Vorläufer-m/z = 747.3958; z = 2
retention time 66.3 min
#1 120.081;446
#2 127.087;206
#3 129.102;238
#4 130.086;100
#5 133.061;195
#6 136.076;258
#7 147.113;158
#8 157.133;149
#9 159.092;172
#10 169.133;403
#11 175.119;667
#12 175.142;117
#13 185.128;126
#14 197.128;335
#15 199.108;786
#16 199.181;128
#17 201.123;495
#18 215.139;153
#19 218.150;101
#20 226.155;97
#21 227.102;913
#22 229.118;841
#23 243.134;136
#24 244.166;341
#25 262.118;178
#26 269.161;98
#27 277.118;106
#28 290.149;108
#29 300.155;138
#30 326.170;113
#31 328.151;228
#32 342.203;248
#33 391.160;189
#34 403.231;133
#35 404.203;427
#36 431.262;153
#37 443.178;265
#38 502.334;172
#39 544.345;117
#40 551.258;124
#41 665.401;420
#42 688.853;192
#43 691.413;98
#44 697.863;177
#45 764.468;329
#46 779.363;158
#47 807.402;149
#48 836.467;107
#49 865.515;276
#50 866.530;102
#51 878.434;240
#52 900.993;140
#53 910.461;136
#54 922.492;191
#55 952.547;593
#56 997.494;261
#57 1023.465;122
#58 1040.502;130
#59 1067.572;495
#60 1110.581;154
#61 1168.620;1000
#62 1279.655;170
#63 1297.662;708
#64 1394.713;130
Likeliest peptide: VPETDSTVYTLLR
Estimated confidence: 0.99
Share of listed intensity explained: 41% | Cleavages seen: 10 of 12 | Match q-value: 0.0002 | Organism: Salpingoeca rosetta | Residues whose order the peaks leave open: T10-L12
Peak assignments: 1168.620 [y10+], 1297.662 [y11+], 175.119 [y1+], 952.547 [y8+], 1067.572 [y9+], 665.401 [y5+], 169.133 [a2+], 197.128 [b2+], 764.468 [y6+], 865.515 [y7+], 443.178 [int(PETD)], 136.076 [immonium Y], 328.151 [int(PET)], 688.853 [y12-H2O++], 697.863 [y12++], 502.334 [y4+], 1279.655 [y11-H2O+], 1394.713 [y12+], 326.170 [b3+]

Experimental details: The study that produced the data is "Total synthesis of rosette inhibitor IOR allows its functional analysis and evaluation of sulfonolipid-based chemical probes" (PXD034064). Proteins were subjected to digestion with trypsin.